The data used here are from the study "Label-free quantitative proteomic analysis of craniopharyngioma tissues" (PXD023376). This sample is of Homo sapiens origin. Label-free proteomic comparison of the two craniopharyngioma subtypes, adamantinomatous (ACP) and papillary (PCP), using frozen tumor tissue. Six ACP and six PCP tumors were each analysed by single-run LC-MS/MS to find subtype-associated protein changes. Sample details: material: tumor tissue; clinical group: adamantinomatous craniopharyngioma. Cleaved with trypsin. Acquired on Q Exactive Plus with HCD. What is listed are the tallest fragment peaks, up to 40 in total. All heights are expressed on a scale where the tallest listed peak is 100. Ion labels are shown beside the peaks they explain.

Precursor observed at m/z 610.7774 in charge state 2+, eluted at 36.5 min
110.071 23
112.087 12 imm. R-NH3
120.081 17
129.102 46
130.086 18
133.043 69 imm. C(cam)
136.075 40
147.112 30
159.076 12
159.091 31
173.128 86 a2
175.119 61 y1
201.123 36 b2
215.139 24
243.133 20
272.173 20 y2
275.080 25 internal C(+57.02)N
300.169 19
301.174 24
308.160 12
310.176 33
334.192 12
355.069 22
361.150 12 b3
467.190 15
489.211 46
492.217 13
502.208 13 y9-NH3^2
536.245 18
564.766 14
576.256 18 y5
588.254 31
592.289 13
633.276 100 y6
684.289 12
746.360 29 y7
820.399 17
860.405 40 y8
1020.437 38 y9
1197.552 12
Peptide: SLC(+57.02)NLGSC(+57.02)GPR - 0.99
Modifications: carbamidomethylation on C3 and carbamidomethylation on C8
Molecular formula: C47H81N17O17S2
Precursor mass error: -2.9 ppm
Share of listed intensity explained: 49%
Bonds covered: 7 of 10
From protein: Keratin, type II cuticular Hb5 (KRT85, P78386)
Residues whose order the peaks leave open: S1-L2, S7-G9